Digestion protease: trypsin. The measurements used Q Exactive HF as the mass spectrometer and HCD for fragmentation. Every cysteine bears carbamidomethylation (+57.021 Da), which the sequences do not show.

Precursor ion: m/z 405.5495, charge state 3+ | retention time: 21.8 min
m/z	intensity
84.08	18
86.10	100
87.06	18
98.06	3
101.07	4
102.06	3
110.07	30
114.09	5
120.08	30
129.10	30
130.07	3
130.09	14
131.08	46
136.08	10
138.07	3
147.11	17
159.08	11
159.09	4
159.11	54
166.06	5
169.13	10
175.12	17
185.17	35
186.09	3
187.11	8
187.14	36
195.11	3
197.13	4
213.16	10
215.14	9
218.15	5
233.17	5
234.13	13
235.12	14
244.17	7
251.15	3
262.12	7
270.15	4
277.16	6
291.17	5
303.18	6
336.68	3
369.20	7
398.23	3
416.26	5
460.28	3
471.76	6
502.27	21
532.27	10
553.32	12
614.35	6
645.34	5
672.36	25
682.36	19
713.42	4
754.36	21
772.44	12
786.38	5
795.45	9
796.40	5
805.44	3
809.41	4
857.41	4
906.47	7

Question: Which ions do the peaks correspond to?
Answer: 175.12 (y1 +R); 303.18 (y2 +Q); 416.26 (y3 +I); 553.32 (y4 +H); 277.16 (y4²⁺); 682.36 (y5 +E); 795.45 (y6 +I); 398.23 (y6²⁺); 471.76 (y7²⁺ +F); 159.08 (b2 +SA); 131.08 (a2); 86.10 (L/I immonium); 87.06 (N immonium); 101.07 (Q immonium); 102.06 (E immonium); 110.07 (H immonium); 120.08 (F immonium)

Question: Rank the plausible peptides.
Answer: SANFIEHIQR [near certain, 99%]